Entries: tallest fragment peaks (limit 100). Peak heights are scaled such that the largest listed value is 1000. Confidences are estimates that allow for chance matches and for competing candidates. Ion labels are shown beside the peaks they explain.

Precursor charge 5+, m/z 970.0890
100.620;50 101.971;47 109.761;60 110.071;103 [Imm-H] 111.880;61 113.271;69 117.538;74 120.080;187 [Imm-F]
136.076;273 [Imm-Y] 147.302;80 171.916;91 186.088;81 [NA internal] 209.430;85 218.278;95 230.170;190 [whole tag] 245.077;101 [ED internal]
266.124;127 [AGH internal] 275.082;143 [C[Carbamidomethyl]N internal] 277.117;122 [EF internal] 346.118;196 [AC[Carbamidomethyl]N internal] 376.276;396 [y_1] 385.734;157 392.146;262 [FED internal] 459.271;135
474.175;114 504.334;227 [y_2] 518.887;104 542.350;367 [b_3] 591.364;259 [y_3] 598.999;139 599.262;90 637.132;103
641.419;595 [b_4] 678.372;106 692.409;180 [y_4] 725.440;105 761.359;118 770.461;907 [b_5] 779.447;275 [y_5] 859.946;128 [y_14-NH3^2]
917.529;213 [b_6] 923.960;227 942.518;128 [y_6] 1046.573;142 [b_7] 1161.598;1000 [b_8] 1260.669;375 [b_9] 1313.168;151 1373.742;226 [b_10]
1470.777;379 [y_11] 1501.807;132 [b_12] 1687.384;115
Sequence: [TMT6plex]-QALVEFEDVLGAC[Carbamidomethyl]NAVNYAADNQIYIAGHPAFVNYSTSQK[TMT6plex] (90%)
Modified residues: a TMT 6/10/11-plex tag on the N-terminus, carbamidomethylation on C13 and a TMT 6/10/11-plex tag on K40
Intensity explained: 76%
Bonds covered: 16 of 39
Organism: Felis catus
Residues whose order the peaks leave open: Q1-L3, G11-A12, C13-H29, P30-N34

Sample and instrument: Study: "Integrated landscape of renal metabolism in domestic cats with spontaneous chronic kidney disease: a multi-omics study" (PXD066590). Species of origin: Felis catus. Experimental condition: material: kidney medulla. Digest: trypsin. Spectrometer: Orbitrap Fusion Lumos.